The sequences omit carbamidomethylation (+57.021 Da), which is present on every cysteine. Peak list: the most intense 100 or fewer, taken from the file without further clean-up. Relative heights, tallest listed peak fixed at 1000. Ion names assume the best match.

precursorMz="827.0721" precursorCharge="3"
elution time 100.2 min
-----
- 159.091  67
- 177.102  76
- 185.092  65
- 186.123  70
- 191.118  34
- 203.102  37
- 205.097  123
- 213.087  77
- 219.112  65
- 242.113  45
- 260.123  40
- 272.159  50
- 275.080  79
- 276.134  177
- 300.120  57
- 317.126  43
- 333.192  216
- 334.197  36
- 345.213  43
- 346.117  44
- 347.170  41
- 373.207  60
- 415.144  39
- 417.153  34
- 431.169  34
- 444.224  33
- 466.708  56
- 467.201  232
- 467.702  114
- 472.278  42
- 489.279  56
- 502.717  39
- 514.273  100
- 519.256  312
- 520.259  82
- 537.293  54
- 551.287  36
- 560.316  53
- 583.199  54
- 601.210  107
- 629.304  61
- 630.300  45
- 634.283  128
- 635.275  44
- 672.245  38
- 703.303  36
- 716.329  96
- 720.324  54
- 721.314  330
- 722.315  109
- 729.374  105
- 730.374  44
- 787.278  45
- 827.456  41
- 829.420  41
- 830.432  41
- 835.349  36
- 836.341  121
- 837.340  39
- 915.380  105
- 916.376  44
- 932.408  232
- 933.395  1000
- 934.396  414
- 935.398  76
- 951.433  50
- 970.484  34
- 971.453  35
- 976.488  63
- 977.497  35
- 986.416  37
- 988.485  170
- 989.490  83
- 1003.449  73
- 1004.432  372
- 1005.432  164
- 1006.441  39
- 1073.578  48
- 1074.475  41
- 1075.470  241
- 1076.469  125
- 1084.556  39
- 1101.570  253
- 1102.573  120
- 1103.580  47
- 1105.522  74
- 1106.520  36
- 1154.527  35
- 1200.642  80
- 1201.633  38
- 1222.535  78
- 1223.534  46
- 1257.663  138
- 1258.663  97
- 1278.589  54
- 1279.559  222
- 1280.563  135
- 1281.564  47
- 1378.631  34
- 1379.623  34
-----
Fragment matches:
m/z 333.192: y(2) +WK
m/z 519.256: y(4) +GE
m/z 634.283: y(5) +N[Deamidated]
m/z 721.314: y(6) +S
m/z 836.341: y(7) +D
m/z 933.395: y(8) +P
m/z 467.201: y(8)^2+
m/z 1004.432: y(9) +A
m/z 502.717: y(9)^2+
m/z 1075.470: y(10) +A
m/z 1222.535: y(11) +F
m/z 1279.559: y(12) +G
m/z 1378.631: y(13) +V
m/z 186.123: b(2) +GK
m/z 729.374: b(7)
m/z 988.485: b(10) +TTG
m/z 1101.570: b(11) +L
m/z 551.287: b(11)^2+
m/z 1200.642: b(12) +V
m/z 1257.663: b(13) +G
m/z 444.224: y(3)-H2O
m/z 703.303: y(6)-H2O
m/z 915.380: y(8)-H2O
m/z 986.416: y(9)-H2O
m/z 970.484: b(10)-H2O
m/z 971.453: b(10)-NH3
m/z 1073.578: a(11)
m/z 177.102: int GF-CO
m/z 185.092: int PD-CO
m/z 191.118: int FA-CO
m/z 203.102: int TT
m/z 205.097: int GF
m/z 213.087: int PD
m/z 219.112: int FA
m/z 242.113: int TTG-H2O
m/z 260.123: int TTG
m/z 272.159: int TGL
m/z 275.080: int NC
m/z 276.134: int GFA
m/z 300.120: int PDS
m/z 317.126: int CGV
m/z 347.170: int GFAA
m/z 373.207: int TTGL
m/z 415.144: int PDSN[Deamidated]
m/z 431.169: int NCGV
m/z 601.210: int PDSN[Deamidated]GE
m/z 159.091: imm(W)
m/z 334.197: y(2) isotope
m/z 467.702: y(8)^2+ isotope
m/z 520.259: y(4) isotope
m/z 722.315: y(6) isotope
m/z 730.374: b(7) isotope
m/z 837.340: y(7) isotope
m/z 916.376: y(8)-H2O isotope
m/z 934.396: y(8) isotope
m/z 935.398: y(8) 2nd isotope
m/z 989.490: b(10) isotope
m/z 1005.432: y(9) isotope
m/z 1006.441: y(9) 2nd isotope
m/z 1076.469: y(10) isotope
m/z 1102.573: b(11) isotope
m/z 1103.580: b(11) 2nd isotope
m/z 1223.534: y(11) isotope
m/z 1258.663: b(13) isotope
m/z 1280.563: y(12) isotope
m/z 1281.564: y(12) 2nd isotope
m/z 1379.623: y(13) isotope
Likeliest peptide: GKLNCGVTTGLVGFAAPDSN[Deamidated]GEWK - secure
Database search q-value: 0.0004; Precursor neutral mass: 2478.194 Da

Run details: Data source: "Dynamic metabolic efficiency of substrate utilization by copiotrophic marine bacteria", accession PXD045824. Organisms in this study: Alteromonas macleodii and Ruegeria pomeroyi DSS-3. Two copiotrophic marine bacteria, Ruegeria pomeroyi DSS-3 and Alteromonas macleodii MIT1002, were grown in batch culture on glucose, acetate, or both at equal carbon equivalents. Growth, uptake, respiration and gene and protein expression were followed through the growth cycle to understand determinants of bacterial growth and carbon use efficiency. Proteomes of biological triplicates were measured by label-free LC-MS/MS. Conditions of this sample: strain: DSS-3; material: cells; medium: acetate. Enzyme used for proteolysis: trypsin. These spectra were measured on Orbitrap Fusion.